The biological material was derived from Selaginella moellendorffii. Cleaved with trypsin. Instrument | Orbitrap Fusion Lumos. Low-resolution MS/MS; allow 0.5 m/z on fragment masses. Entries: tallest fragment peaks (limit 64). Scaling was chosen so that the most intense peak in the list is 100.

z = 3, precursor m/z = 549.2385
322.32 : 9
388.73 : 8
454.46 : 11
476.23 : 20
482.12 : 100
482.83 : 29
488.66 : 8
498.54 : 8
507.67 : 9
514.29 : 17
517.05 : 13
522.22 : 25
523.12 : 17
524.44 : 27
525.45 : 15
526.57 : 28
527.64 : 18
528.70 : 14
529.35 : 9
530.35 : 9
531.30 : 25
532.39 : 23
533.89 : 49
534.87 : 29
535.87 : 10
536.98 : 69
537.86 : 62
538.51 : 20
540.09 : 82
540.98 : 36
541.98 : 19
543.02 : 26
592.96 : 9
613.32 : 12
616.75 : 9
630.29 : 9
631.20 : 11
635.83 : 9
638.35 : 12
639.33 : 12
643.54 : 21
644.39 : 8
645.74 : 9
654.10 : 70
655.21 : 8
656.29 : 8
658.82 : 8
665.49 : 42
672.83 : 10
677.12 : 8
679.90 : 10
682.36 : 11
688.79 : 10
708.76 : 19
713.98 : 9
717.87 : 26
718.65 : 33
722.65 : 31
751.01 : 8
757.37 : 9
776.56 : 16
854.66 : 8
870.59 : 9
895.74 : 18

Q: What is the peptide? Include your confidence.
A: AMHGSDTGIYDHEGR
Est. probability: 0.98
Also possible: none

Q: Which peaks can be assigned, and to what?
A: 482.12 = y13(3+), 524.44 = y9(2+), 613.32 = y5, 643.54 = b12(2+), 654.10 = y12(2+), 722.65 = y13(2+), 757.37 = b8

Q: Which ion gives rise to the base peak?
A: The signal at m/z 482.12 corresponds to y13(3+), namely the last 13 residues (HGSDTGIYDHEGR), charge 3+.

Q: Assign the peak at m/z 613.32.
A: Peak m/z 613.32 -> y5: the last 5 residues (DHEGR), charge 1+.

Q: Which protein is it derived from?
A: Caleosin (SELMODRAFT_167445, D8R120), residues 134 to 148.